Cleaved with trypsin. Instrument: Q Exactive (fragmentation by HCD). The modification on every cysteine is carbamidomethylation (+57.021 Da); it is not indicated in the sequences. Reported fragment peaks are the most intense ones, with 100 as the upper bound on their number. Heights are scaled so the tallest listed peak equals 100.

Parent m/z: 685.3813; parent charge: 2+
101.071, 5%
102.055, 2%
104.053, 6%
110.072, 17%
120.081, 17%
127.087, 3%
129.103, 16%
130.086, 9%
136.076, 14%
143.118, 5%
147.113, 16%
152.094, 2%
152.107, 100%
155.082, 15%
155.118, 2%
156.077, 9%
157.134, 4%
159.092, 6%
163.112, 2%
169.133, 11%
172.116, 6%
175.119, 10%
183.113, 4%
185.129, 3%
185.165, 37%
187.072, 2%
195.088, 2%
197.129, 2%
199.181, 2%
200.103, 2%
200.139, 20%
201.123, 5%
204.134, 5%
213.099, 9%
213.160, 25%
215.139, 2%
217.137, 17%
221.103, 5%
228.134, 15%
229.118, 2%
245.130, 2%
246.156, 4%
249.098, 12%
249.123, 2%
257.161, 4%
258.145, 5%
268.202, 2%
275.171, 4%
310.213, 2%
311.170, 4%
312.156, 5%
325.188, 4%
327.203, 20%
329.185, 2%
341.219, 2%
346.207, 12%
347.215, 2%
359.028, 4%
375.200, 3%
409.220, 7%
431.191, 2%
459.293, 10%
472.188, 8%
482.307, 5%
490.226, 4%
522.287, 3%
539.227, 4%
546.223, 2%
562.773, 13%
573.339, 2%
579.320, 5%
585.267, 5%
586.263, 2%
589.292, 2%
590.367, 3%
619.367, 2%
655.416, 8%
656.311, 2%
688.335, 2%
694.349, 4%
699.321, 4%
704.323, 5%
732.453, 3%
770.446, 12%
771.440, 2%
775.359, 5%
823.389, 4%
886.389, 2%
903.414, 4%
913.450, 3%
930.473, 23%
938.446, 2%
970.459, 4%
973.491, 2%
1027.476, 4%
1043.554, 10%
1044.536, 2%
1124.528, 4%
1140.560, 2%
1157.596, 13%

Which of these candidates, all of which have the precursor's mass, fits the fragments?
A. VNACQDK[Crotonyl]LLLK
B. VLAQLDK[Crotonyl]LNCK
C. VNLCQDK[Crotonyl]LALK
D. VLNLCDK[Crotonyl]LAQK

Result: D, VLNLCDK[Crotonyl]LAQK. Per candidate, the matched b and y ions number 1 for A, 3 for B, 4 for C and 12 for D.

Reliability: very high, 99%
Peak assignments: 147.113 = y1+, 275.171 = y2+, 346.207 = y3+, 459.293 = y4+, 655.416 = y5+, 770.446 = y6+, 930.473 = y7+, 1043.554 = y8+, 522.287 = y8++, 1157.596 = y9+, 213.160 = b2+, 327.203 = b3+, 129.103 = y1-H2O+, 130.086 = y1-NH3+, 257.161 = y2-H2O+, 258.145 = y2-NH3+, 329.185 = y3-NH3+, 913.450 = y7-NH3+, 1140.560 = y9-NH3+, 185.165 = a2+, 341.219 = internal-LNL, 472.188 = internal-CDK[Crotonyl], 585.267 = internal-LCDK[Crotonyl], 101.071 = imm. Q